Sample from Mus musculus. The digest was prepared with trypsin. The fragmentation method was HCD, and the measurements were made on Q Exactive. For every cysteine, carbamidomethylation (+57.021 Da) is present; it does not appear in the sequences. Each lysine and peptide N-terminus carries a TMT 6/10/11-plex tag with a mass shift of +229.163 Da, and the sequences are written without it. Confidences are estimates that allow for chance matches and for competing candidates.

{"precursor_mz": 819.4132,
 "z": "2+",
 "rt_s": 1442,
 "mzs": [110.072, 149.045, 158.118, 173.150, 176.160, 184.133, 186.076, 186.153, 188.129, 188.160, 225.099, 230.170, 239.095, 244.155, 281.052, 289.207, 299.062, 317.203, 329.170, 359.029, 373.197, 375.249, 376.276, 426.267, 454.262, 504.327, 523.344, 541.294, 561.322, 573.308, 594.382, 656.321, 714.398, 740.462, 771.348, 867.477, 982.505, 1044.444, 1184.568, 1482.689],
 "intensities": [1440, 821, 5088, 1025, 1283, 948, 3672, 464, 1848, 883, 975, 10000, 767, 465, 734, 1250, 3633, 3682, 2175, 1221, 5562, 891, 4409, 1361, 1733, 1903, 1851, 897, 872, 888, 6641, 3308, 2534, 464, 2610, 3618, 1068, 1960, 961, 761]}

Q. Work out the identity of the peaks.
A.
230.17: intact tag
594.38: y3
376.28: y1
317.20: b1
867.48: y6
656.32: b4
771.35: b5
1044.44: b8
523.34: y2
454.26: b2
110.07: Imm-H
426.27: a2
289.21: a1
982.51: y7
225.10: internal HS
1184.57: y9
541.29: b3

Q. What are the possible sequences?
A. SHSDN[Deamidated]GTDAFK
Confidence: high

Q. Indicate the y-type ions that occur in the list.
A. y1, y2, y3, y6, y7 and y9.

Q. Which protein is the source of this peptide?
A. Sorbin and SH3 domain-containing protein 2 (Sorbs2, Q3UTJ2), residues 237 to 247.